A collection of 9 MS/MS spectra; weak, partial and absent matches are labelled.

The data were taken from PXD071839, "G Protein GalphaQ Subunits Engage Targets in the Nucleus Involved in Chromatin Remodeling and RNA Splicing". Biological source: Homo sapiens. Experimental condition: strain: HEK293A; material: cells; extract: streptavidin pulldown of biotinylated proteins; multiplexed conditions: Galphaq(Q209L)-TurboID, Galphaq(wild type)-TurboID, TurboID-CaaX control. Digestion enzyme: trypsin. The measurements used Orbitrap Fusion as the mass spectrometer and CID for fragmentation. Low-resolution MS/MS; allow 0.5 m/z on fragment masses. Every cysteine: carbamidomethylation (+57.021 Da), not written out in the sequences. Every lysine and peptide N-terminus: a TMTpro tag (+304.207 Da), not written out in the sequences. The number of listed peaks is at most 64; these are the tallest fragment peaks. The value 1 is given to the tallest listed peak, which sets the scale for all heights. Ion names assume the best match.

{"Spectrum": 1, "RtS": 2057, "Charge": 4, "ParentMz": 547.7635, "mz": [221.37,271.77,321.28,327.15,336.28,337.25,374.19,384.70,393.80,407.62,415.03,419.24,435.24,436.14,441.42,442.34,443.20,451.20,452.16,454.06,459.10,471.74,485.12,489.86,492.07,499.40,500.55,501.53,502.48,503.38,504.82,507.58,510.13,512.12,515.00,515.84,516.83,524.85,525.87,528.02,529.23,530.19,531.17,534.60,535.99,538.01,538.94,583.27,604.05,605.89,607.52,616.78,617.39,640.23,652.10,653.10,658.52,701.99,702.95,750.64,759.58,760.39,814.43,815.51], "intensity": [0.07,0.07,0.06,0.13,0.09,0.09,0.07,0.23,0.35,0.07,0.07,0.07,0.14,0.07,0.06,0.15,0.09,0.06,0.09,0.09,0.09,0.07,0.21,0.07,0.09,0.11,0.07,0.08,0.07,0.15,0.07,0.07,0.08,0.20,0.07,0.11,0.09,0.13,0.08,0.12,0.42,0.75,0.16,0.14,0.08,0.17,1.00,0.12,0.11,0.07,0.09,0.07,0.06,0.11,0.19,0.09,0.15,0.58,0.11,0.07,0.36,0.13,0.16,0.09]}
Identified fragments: y3 +QAR 374.19 | y4 +E 503.38 | y5 +H 640.23 | y7 +SS 814.43 | y13²⁺ 658.52 | y14²⁺ +S 701.99 | y15²⁺ +N(+0.98) 759.58 | y17³⁺ +TQ 583.27 | b1 +H 442.34 | b3²⁺ +TQ 336.28 | b4²⁺ +N(+0.98) 393.80 | b9²⁺ 616.78 | y7 iso1 815.51
Putative peptide: HTQN(+0.98)SSSGQAASSHEQAR
Chance of being right: 0.90
Competing matches: HTQ(+0.98)NSSSGQAASSHEQAR (confidence 0.05)
Molecular formula: C80[13C]7H139N29[15N]2O35
Measured neutral mass: 2187.025 Da

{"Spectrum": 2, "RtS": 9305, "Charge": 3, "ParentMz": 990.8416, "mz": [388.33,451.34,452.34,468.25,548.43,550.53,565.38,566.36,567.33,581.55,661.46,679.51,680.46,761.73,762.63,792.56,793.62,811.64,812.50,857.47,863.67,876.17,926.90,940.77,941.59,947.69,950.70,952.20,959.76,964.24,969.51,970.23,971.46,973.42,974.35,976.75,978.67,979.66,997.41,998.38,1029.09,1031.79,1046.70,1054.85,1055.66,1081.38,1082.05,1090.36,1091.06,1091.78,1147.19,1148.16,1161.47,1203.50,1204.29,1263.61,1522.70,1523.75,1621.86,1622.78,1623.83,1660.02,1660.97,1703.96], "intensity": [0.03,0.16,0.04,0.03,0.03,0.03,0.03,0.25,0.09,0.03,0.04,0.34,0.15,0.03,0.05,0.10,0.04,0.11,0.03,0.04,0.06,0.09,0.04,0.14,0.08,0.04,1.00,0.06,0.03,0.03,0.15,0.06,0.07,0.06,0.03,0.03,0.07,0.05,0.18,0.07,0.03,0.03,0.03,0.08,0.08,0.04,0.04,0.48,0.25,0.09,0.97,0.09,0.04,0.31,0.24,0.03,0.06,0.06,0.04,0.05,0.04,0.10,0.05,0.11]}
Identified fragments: y1 +K 451.34 | y2 +D 566.36 | y3 +I 679.51 | y4 +I 792.56 | y5 +A 863.67 | y6 +D 978.67 | y7 +I 1091.78 | b1 +Y 468.25 | b7 1161.47 | b10 +FDV 1522.70 | b11 +V 1621.86 | b11²⁺ 811.64 | b12²⁺ +E 876.17 | b13²⁺ +E 940.77 | b14²⁺ +I 997.41 | b16²⁺ +DA 1090.36 | b18²⁺ +II 1203.50 | y2-H2O 548.43 | y3-H2O 661.46 | y1 iso1 452.34 | y2 iso1 567.33 | y3 iso1 680.46 | y4 iso1 793.62 | y6 iso1 979.66 | b10 iso1 1523.75 | b11 iso1 1622.78
Putative peptide: YTNN(+0.98)EAYFDVVEEIDAIIDK
Chance of being right: 0.45
Competing matches: YTN(+0.98)NEAYFDVVEEIDAIIDK (confidence 0.45)
Measured neutral mass: 2969.503 Da

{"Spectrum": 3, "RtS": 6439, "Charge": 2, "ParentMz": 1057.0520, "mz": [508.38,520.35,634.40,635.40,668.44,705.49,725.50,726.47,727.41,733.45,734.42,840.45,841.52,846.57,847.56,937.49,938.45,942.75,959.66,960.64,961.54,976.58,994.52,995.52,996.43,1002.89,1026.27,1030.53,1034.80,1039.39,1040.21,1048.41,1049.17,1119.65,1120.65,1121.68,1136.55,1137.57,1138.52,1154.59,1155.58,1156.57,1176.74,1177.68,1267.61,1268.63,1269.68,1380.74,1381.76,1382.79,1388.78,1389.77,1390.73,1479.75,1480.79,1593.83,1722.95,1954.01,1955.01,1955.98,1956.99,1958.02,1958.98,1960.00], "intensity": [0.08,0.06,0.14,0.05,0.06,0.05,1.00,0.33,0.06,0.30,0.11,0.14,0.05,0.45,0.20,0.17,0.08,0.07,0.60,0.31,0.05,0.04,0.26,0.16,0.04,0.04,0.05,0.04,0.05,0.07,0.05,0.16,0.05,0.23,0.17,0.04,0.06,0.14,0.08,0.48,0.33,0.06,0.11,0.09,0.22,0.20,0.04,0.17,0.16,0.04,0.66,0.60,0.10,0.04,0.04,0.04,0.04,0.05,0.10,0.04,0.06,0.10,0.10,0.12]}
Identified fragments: y2 +GK 508.38 | y3 +C 668.44 | y4 +G 725.50 | y5 +N(+0.98) 840.45 | y6 +P 937.49 | y7 +G 994.52 | y8 +C 1154.59 | y9 +I 1267.61 | y10 +L 1380.74 | y11 +V 1479.75 | y12 +N 1593.83 | b3 +SGA 520.35 | b4 +N 634.40 | b5 +V 733.45 | b6 +L 846.57 | b7 +I 959.66 | b8 +C 1119.65 | b9 +G 1176.74 | b11 +PN(+0.98) 1388.78 | y7-H2O 976.58 | y8-H2O 1136.55 | y8-NH3 1137.57 | b7-NH3 942.75 | a5 705.49 | precursor-H2O²⁺ 1048.41 | b4 iso1 635.40 | y4 iso1 726.47 | b5 iso1 734.42 | y5 iso1 841.52 | b6 iso1 847.56 | y6 iso1 938.45 | b7 iso1 960.64 | y7 iso1 995.52 | b8 iso1 1120.65 | y8-NH3 iso1 1138.52 | y8 iso1 1155.58 | b9 iso1 1177.68 | y9 iso1 1268.63 | y10 iso1 1381.76 | b11 iso1 1389.77 | y11 iso1 1480.79
Putative peptide: SGANVLICGPN(+0.98)GCGK
Chance of being right: 0.99
Molecular formula: C76[13C]14H151N21[15N]4O28S2
Measured neutral mass: 2112.089 Da

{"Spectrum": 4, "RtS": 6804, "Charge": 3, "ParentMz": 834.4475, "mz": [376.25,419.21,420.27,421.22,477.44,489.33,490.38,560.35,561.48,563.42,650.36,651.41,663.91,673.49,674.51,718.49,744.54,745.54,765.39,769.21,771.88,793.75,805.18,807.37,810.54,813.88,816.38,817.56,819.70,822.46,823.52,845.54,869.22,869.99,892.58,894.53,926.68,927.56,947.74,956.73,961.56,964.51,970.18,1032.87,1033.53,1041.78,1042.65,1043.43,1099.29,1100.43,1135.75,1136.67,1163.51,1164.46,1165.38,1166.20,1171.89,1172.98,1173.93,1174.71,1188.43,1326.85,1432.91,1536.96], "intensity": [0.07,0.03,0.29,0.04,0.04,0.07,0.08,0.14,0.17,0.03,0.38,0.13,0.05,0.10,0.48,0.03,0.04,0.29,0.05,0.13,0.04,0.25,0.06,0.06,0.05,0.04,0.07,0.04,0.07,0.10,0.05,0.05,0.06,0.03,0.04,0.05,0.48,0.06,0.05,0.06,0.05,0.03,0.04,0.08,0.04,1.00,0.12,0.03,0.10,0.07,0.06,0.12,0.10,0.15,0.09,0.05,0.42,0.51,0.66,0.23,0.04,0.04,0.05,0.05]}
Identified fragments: y4 563.42 | y5 +S 650.36 | y6 +D 765.39 | y7 +E 894.53 | y8 +K 1326.85 | y8²⁺ 663.91 | y10 +PI 1536.96 | y10²⁺ 769.21 | y12²⁺ +SC 892.58 | y13²⁺ +Q 956.73 | y15²⁺ +GL 1041.78 | b1 +N(+0.98) 420.27 | b2 +G 477.44 | b4 +LQ 718.49 | b10²⁺ 869.22 | b11²⁺ +D 926.68 | b12²⁺ +S 970.18 | b15²⁺ +FLQ 1164.46 | y15-H2O²⁺ or y15-NH3²⁺ 1032.87 | b1 iso1 421.22 | y5 iso1 651.41
Putative peptide: N(+0.98)GLQSCPIKEDSFLQR
Chance of being right: 0.98
Molecular formula: C96[13C]14H179N25[15N]4O34S
Measured neutral mass: 2500.321 Da

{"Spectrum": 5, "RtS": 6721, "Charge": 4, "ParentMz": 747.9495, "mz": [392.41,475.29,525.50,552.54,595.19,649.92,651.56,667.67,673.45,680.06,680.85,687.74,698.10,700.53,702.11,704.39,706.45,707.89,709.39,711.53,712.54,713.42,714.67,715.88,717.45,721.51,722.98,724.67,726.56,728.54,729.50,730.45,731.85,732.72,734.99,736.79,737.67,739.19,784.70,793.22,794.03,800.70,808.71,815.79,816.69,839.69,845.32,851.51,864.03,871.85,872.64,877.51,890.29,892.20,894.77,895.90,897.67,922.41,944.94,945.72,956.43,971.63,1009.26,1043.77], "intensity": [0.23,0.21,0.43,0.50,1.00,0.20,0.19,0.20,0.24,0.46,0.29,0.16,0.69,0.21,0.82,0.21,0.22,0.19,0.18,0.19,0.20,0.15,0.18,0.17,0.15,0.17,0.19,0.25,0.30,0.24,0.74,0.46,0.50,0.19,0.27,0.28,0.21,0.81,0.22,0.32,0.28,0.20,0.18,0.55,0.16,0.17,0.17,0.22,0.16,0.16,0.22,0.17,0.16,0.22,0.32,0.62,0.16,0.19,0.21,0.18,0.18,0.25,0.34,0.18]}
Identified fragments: y5²⁺ 595.19 | y7²⁺ +TL 702.11 | y9²⁺ +NI 815.79 | y12²⁺ +CNL 1009.26 | b2 +GL 475.29 | b4 +PQ 700.53 | b7 +TAV 971.63 | b10²⁺ +CNL 680.06 | b12²⁺ +NI 793.22
Putative peptide: GLPQTAVCNLNITLPAHKK as its M+1 isotope
Chance of being right: 0.90
Molecular formula: C115[13C]21H230N30[15N]6O35S
Measured neutral mass: 2987.769 Da (M+1 peak)

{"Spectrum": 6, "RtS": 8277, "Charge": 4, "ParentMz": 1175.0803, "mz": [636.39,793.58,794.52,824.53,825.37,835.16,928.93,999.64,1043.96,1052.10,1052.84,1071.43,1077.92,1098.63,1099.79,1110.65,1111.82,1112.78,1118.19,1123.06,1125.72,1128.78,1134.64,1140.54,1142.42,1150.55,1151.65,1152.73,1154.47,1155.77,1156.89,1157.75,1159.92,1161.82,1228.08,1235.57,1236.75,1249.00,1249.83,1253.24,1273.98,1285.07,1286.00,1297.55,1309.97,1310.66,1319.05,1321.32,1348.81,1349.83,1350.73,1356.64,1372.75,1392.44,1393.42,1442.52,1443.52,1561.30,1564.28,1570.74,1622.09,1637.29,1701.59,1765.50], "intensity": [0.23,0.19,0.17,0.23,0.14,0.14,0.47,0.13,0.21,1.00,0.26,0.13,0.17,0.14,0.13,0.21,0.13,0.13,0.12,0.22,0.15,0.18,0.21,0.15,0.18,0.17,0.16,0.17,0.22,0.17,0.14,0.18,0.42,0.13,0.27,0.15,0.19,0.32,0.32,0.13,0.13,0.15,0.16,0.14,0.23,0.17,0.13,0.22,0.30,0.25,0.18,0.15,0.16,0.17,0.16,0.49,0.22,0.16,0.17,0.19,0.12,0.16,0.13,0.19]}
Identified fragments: y5 824.53 | y9 1297.55 | y12 +DSA 1570.74 | b9 1235.57 | b10 +I 1348.81 | b21²⁺ 1392.44 | b24²⁺ +VDE 1564.28 | y8-H2O 1150.55 | y5 iso1 825.37 | b10 iso1 1349.83
Putative peptide: DVISNTSDVIGTCEAADVAQKVDEDSAEDTQSNDGK as its M+1 isotope
Chance of being right: 0.15
Competing matches: DVISN(+0.98)TSDVIGTCEAADVAQKVDEDSAEDTQSNDGK (confidence 0.10); DVISNTSDVIGTCEAADVAQ(+0.98)KVDEDSAEDTQSNDGK (confidence 0.05)
Measured neutral mass: 4696.292 Da (M+1 peak)

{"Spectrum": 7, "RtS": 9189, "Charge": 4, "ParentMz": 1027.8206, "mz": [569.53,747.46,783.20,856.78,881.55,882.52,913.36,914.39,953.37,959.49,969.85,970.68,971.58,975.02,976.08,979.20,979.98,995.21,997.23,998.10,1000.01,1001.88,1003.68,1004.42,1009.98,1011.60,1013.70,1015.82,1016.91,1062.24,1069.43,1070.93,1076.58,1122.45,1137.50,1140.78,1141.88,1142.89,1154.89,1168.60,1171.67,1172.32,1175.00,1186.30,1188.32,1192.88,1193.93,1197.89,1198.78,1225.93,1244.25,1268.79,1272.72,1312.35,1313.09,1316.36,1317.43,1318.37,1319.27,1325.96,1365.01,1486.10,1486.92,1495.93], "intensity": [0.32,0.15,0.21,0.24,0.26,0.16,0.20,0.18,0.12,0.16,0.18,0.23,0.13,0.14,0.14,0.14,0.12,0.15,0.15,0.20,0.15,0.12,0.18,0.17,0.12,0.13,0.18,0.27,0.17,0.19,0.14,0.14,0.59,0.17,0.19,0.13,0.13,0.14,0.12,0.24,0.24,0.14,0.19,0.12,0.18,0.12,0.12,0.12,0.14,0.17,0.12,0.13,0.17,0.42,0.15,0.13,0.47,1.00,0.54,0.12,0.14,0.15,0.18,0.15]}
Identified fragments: y7 881.55 | y13²⁺ 979.20 | y16²⁺ +N(+0.98)LV 1142.89 | y18²⁺ +FL 1272.72 | y25³⁺ 1192.88 | y26³⁺ +V 1225.93 | b5 1137.50 | b5²⁺ 569.53 | b8²⁺ +LEN 747.46 | b9²⁺ +A 783.20 | b10²⁺ +F 856.78 | b14²⁺ 1076.58 | b15²⁺ +Q 1140.78 | b26³⁺ 1312.35 | y7 iso1 882.52
Putative peptide: EVKGDLENAFLN(+0.98)LVQCIQNKPLYFADR
Chance of being right: 0.50
Competing matches: EVKGDLEN(+0.98)AFLNLVQCIQNKPLYFADR (confidence 0.25); EVKGDLENAFLNLVQCIQNKPLYFADR as its M+1 isotope (confidence 0.10)
Measured neutral mass: 4107.253 Da

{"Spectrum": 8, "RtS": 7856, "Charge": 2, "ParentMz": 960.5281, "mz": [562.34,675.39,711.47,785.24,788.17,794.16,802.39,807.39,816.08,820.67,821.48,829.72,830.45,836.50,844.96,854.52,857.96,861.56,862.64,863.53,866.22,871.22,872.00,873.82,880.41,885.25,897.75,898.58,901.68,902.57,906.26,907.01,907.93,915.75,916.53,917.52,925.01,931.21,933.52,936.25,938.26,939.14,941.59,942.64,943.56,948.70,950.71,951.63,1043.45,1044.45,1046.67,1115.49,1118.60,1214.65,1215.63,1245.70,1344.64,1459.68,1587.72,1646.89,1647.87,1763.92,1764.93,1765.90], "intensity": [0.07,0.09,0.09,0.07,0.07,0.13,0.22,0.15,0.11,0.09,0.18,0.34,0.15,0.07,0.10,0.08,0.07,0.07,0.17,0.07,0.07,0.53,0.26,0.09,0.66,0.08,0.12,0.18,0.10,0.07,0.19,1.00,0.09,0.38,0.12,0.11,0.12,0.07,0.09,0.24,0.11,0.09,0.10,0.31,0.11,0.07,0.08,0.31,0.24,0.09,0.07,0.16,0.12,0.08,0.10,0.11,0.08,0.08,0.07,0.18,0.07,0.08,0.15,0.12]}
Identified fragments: y7 802.39 | y11 1245.70 | b2 +EQ 562.34 | b3 +I 675.39 | b7 1118.60 | b12 1646.89 | y7-NH3 785.24 | precursor-H2O²⁺ 951.63 | b12 iso1 1647.87
Putative peptide: EQISNLEAQITDVR
Chance of being right: 0.55
Measured neutral mass: 1919.042 Da

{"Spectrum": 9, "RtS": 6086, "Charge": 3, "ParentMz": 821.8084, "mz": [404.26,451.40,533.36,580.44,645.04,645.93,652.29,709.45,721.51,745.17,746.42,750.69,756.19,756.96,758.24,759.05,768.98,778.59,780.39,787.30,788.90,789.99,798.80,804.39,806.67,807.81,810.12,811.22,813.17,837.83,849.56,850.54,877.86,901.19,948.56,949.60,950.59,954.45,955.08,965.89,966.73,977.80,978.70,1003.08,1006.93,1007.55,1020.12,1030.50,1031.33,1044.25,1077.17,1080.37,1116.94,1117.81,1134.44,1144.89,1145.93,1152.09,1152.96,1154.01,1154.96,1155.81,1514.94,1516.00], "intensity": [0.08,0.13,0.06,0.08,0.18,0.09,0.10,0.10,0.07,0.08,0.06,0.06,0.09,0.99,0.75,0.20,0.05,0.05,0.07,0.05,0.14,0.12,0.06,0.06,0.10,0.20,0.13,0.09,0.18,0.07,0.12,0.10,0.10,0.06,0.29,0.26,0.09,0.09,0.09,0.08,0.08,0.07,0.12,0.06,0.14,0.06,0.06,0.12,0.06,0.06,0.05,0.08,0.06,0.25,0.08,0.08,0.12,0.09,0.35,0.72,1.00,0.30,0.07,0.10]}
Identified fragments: y1 +K 451.40 | y2 +E 580.44 | y3 +E 709.45 | y5²⁺ +FK 645.04 | y7 +PE 1514.94 | y7²⁺ 758.24 | y8²⁺ +V 807.81 | y12²⁺ 965.89 | y13²⁺ +E 1030.50 | b1 +V 404.26 | b2 +E 533.36 | b4 +ST 721.51 | b5 +G 778.59 | b6 +A 849.56 | b7 +V 948.56 | b11²⁺ 877.86 | b13²⁺ +EE 1006.93
Putative peptide: VESTGAVPEFKEEK as its M+1 isotope
Chance of being right: 0.99
Molecular formula: C92[13C]21H183N19[15N]6O34
Measured neutral mass: 2462.403 Da (M+1 peak)